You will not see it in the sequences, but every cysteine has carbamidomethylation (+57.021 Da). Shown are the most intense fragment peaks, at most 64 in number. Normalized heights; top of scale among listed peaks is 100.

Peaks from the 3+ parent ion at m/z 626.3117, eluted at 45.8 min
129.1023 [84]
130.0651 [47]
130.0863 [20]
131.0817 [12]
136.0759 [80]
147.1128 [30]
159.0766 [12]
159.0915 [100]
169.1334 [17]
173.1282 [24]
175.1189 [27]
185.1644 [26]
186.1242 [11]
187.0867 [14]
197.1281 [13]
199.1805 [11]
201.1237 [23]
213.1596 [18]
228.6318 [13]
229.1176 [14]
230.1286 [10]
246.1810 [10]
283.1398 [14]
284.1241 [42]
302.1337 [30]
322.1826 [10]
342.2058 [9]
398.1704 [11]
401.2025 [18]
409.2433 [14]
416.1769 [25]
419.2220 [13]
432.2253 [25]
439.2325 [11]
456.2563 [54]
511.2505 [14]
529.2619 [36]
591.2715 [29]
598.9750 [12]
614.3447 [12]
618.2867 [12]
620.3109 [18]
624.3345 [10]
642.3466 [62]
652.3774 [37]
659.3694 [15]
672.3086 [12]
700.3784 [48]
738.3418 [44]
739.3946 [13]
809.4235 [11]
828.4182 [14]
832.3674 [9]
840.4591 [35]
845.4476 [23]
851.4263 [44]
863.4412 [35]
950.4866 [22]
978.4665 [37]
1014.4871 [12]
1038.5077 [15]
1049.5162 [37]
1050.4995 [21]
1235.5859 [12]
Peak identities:
y_1-H2O	129.1023
y_1-NH3	130.0863
immonium Y	136.0759
y_1	147.1128
immonium W	159.0915
int(GK)	186.1242
int(DL-CO)	201.1237
int(DL)	229.1176
y_2	246.1810
b_3-H2O	283.1398
b_3-NH3	284.1241
y_5++	322.1826
b_4-H2O	398.1704
y_3	409.2433
b_4	416.1769
y_7++	432.2253
b_5-H2O	511.2505
b_5	529.2619
parent-H2O+++	620.3109
b_6-H2O	624.3345
b_6	642.3466
y_6	700.3784
b_7	828.4182
y_7	863.4412
y_8	978.4665
b_9	1014.4871
y_10	1235.5859
Ranked matches: {"DGKDLIWADYGPHYVK": "99%"}
Formula: C88H125N21O25
Precursor error: -1.2 ppm
Matched intensity: 51%
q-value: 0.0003

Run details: The peptides result from digestion with trypsin. What were the spectra measured on? Q Exactive HF.